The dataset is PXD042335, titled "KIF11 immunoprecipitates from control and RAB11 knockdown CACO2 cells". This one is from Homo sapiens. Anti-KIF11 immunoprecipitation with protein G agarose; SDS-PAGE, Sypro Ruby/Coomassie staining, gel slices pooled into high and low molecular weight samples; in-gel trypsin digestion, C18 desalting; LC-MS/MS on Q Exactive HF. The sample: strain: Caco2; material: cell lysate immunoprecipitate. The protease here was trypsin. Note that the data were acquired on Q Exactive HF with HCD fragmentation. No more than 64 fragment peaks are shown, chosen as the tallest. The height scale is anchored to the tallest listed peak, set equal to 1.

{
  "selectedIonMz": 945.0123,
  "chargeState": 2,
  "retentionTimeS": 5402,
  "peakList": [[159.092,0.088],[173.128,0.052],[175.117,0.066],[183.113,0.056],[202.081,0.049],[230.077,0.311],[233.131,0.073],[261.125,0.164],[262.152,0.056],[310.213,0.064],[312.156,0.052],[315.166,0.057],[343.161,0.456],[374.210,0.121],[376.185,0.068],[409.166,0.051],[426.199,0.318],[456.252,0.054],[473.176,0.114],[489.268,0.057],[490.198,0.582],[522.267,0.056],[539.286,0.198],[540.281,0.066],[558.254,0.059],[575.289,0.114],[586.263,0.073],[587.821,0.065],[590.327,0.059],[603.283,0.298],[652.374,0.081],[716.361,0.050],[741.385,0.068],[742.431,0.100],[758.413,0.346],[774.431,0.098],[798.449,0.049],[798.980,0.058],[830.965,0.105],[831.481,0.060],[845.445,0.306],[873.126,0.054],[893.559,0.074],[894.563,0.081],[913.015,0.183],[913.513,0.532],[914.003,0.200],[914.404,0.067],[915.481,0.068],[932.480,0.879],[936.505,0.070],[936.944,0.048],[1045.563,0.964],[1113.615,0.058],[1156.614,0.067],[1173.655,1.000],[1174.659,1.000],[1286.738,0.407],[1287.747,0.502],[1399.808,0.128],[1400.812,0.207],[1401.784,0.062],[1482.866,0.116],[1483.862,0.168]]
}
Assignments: 175.12 (y1 +R) | 262.15 (y2 +S) | 489.27 (y4 +LN) | 590.33 (y5 +T) | 758.41 (y7 +PA) | 845.45 (y8 +S) | 932.48 (y9 +S) | 1045.56 (y10 +L) | 1173.66 (y11 +K) | 1286.74 (y12 +I) | 1399.81 (y13 +L) | 230.08 (b2 +ND) | 343.16 (b3 +I) | 490.20 (b4 +M[+15.9949]) | 603.28 (b5 +L) | 716.36 (b6 +I) | 741.39 (y7-17) | 1156.61 (y11-17) | 1482.87 (y14-64) | 426.20 (b4-64) | 473.18 (b4-17) | 586.26 (b5-17) | 202.08 (a2) | 315.17 (a3) | 913.02 (precursor-64(2+)) | 936.51 (precursor-17(2+)) | 233.13 (internal IM[+15.9949]-28) | 261.13 (internal IM[+15.9949]) | 374.21 (internal IM[+15.9949]L) | 1174.66 (y11 iso1) | 1287.75 (y12 iso1) | 1400.81 (y13 iso1) | 1483.86 (y14-64 iso1)
Rank 1: NDIM[+15.9949]LIKLSSPATLNSR
Confidence: very strong, 99%
Monoisotopic mass: 1888.0088 Da
Precursor error: +0.7 ppm
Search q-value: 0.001
Protein's organism: Sus scrofa
Observed mass: 1888.010 Da
Peptide ends: one end was not made by the enzyme
Stretches of unproven order: N1-D2, P11-A12, L14-N15